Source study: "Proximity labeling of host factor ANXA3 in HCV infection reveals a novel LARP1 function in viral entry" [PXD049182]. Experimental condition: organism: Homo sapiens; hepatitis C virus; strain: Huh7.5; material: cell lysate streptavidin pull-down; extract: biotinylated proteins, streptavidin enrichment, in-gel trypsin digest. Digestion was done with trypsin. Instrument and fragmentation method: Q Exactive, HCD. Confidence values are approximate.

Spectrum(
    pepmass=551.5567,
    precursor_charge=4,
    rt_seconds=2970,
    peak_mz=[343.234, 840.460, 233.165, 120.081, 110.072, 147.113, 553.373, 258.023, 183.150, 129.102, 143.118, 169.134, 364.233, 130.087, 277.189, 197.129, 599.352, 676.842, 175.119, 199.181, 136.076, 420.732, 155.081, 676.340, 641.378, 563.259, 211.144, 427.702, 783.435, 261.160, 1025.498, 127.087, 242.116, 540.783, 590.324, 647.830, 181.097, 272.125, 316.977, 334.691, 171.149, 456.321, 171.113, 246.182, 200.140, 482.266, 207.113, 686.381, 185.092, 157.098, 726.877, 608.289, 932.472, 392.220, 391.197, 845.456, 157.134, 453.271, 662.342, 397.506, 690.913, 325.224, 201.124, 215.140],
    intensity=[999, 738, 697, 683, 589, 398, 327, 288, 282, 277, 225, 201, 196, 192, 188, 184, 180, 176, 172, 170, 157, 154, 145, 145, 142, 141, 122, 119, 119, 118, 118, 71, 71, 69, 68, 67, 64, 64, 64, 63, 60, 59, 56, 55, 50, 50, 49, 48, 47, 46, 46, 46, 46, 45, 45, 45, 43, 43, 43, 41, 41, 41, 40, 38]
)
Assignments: y1 147.113 | y2 246.182 | y3 343.234 | y4 456.321 | y5 553.373 | y5^2 277.189 | b3 364.233 | b9^2 540.783 | b10^2 590.324 | b11^2 647.830 | b12^2 676.340 | b19^3 686.381 | y1-18 129.102 | y1-17 130.087 | y3-18 325.224 | a2 199.181 | int. VN(+0.98)G 272.125 | imm. H 110.072 | imm. Y 136.076 | b12^2 13C 676.842
Interpretation: LLHYLGHVM(+15.99)VN(+0.98)GPTTPIPVK 0.95
Mass error: +4.8 ppm | Matched intensity: 41% | Cleavages seen: 10 of 19 | Protein match: Pyruvate carboxylase, mitochondrial (PC, P11498) | Position in protein: 500-519 | Order not fixed by the main ion series: L1-H3, Y4-M9, P13-T15